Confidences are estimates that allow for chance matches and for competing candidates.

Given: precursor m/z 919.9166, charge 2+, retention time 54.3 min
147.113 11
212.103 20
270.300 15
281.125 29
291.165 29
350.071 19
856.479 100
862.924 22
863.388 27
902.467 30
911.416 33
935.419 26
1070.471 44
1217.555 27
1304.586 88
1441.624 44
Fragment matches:
147.113: y1
291.165: y3
1070.471: y10
1217.555: y11
1304.586: y12
1441.624: y13
212.103: b2
281.125: b3-H2O
911.416: precursor-NH3++
Rank 1: NPSVHSFGYQQSDTSGK (probable, 90%)
Calculated mass: 1837.8231 Da
Precursor error: -2.4 ppm
Matched intensity: 58%
Species: Bdellovibrio bacteriovorus
Order not fixed by the main ion series: N1-P2, S3-V4, G8-T14, S15-G16

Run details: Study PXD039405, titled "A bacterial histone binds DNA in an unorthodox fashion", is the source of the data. Sample details: organism: Bdellovibrio bacteriovorus; material: cells; extract: whole cell extract; method: Q Exactive, HCD, 120 min gradient. Protease for the digest: trypsin. Fragmentation: HCD.